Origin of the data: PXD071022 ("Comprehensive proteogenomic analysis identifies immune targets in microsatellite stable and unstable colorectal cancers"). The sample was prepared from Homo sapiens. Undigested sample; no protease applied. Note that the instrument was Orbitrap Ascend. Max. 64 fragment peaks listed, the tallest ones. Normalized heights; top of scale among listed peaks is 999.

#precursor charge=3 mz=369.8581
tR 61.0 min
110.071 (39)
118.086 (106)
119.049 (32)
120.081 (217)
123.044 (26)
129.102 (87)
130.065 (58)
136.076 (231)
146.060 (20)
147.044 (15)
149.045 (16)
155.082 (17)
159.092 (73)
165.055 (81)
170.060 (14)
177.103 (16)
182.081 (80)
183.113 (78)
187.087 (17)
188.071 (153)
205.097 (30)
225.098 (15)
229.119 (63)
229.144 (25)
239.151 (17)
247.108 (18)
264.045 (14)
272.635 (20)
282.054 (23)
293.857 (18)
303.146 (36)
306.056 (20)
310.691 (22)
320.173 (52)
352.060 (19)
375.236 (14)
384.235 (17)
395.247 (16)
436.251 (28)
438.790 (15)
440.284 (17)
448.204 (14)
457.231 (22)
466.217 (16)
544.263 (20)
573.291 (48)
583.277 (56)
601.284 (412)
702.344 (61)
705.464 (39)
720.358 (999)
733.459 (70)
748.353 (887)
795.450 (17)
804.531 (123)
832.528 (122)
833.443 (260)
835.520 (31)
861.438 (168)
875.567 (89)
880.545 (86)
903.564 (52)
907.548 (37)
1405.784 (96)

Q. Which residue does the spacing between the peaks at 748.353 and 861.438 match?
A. The separation is 113.085, consistent with leucine or isoleucine (L/I) at residue mass 113.084.

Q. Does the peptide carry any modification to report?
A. None.

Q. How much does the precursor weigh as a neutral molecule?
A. 1106.552 Da, obtained as 3 × (m/z − 1.00728).

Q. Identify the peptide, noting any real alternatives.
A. YRHSGFLEV [near certain]

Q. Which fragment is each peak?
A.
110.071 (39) imm. H
118.086 (106) y1
119.049 (32) unknown
120.081 (217) imm. F
123.044 (26) unknown
129.102 (87) unknown
130.065 (58) unknown
136.076 (231) imm. Y
146.060 (20) unknown
147.044 (15) unknown
149.045 (16) unknown
155.082 (17) unknown
159.092 (73) unknown
165.055 (81) unknown
170.060 (14) unknown
177.103 (16) int GF-CO
182.081 (80) unknown
183.113 (78) unknown
187.087 (17) unknown
188.071 (153) unknown
205.097 (30) int GF
225.098 (15) int HS
229.119 (63) b3++
229.144 (25) unknown
239.151 (17) unknown
247.108 (18) unknown
264.045 (14) unknown
272.635 (20) b4++
282.054 (23) unknown
293.857 (18) unknown
303.146 (36) b2-NH3
306.056 (20) unknown
310.691 (22) unknown
320.173 (52) b2
352.060 (19) unknown
375.236 (14) unknown
384.235 (17) unknown
395.247 (16) unknown
436.251 (28) unknown
438.790 (15) unknown
440.284 (17) unknown
448.204 (14) unknown
457.231 (22) b3
466.217 (16) unknown
544.263 (20) b4
573.291 (48) a5
583.277 (56) b5-H2O
601.284 (412) b5
702.344 (61) unknown
705.464 (39) unknown
720.358 (999) a6
733.459 (70) unknown
748.353 (887) b6
795.450 (17) unknown
804.531 (123) unknown
832.528 (122) unknown
833.443 (260) a7
835.520 (31) unknown
861.438 (168) b7
875.567 (89) unknown
880.545 (86) unknown
903.564 (52) unknown
907.548 (37) unknown
1405.784 (96) unknown